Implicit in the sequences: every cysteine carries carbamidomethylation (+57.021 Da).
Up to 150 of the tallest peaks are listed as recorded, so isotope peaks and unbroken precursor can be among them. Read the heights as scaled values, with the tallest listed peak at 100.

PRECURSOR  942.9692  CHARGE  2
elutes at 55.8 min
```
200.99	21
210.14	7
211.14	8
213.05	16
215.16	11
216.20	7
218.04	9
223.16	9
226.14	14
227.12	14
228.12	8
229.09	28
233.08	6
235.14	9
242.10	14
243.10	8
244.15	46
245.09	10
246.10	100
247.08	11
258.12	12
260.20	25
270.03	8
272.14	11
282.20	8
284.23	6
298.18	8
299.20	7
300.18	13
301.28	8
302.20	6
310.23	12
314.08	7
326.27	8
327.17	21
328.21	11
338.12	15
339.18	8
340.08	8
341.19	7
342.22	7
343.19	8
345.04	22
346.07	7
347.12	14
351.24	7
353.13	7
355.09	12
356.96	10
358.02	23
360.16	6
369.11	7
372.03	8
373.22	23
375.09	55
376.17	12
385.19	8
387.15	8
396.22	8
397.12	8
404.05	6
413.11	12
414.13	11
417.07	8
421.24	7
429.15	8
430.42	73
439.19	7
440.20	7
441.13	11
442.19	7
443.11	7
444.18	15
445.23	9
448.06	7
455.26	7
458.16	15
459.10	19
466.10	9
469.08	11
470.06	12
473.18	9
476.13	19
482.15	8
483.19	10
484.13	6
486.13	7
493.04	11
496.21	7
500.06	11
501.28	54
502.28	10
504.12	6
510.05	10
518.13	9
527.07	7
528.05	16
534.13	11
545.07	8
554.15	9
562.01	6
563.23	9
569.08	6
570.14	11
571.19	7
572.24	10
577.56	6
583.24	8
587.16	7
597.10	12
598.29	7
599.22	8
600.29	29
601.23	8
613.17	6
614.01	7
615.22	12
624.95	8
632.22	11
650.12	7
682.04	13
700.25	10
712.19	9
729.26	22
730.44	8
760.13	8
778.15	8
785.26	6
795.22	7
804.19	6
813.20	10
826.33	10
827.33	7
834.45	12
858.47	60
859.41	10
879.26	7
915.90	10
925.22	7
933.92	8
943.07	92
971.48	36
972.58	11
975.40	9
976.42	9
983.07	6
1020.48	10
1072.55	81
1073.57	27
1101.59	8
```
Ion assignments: {"218.04": "a(2)", "229.09": "b(2)-NH3", "242.10": "y(2)-H2O", "246.10": "b(2)", "260.20": "y(2)", "347.12": "a(3)", "358.02": "b(3)-NH3", "373.22": "y(3)", "375.09": "b(3)", "376.17": "b(3) M+1", "430.42": "y(4)", "448.06": "a(4)", "458.16": "b(4)-H2O", "459.10": "b(4)-NH3", "476.13": "b(4)", "501.28": "y(5)", "502.28": "y(5) M+1", "545.07": "b(5)-H2O", "563.23": "b(5)", "600.29": "y(6)", "601.23": "y(6) M+1", "632.22": "b(6)-H2O", "650.12": "b(6)", "729.26": "y(7)", "730.44": "y(7) M+1", "785.26": "a(7)", "795.22": "b(7)-H2O", "813.20": "b(7)", "858.47": "y(8)", "859.41": "y(8) M+1", "971.48": "y(9)", "972.58": "y(9) M+1", "1072.55": "y(10)", "1073.57": "y(10) M+1"}
Assignment: MNETSSYTIEEVAGLLK
Match probability: 99%
Modifications: none
Formula: C81H133N19O30S
Calculated monoisotopic mass: 1883.9186 Da
Precursor mass error: +2.8 ppm
Explained intensity: 42%
Taxon: Bacillus subtilis
Precursor neutral mass: 1883.924 Da
Order taken from the database: M1-N2, L16-K17

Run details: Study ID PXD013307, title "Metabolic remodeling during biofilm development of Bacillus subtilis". Sample: Bacillus subtilis subsp. subtilis NCIB 3610 = ATCC 6051 = DSM 10. Conditions of this sample: strain: NCIB 3610; material: pellicle biofilm cells; time: 28 h. Digestion of the proteins employed trypsin. Fragmented using HCD. Fragments were measured at unit resolution, so match them within 0.5 m/z.